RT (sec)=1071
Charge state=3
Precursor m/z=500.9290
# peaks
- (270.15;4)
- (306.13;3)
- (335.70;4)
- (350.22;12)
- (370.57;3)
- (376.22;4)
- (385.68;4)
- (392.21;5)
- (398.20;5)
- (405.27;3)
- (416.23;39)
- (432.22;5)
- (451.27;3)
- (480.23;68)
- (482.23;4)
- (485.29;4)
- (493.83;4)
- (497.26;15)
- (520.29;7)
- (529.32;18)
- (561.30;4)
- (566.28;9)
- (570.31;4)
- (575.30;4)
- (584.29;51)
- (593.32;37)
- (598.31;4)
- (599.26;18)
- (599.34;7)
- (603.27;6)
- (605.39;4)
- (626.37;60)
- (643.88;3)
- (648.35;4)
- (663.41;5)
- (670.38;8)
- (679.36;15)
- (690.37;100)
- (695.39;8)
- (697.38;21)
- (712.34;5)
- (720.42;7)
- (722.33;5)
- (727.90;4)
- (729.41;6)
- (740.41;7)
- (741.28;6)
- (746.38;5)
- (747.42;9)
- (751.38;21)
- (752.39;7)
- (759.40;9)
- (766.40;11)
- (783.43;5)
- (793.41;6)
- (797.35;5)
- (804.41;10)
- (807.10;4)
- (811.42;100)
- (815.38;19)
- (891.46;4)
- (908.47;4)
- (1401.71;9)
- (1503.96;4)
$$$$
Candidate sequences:
1. VLHM(ox)SLNPISM(ox)AR (prob. 99%)
Monoisotopic mass: 1499.7589 Da
Cleavages seen: 8 of 12
Species: Mus musculus
Precursor neutral mass: 1499.765 Da
Fragment matches: y4 480.23, y5 593.32, y6 690.37, y7 804.41, y12 1401.71, b3 350.22, b4 497.26, b5 584.29, b6 697.38, b7 811.42, b8 908.47, y4-CH4SO 416.23, y5-CH4SO 529.32, y5-H2O 575.30, y6-CH4SO 626.37, y7-CH4SO 740.41, b5-CH4SO 520.29, b5-H2O 566.28, b6-H2O 679.36, b7-CH4SO 747.42, b7-H2O 793.41, b8-NH3 891.46, a7 783.43

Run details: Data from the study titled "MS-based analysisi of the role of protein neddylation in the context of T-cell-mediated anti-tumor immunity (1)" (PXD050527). The sample was taken from Mus musculus. Sample conditions: extract: SDS-PAGE lane, in-gel tryptic digest. The digest was prepared with trypsin. Instrument = timsTOF Pro.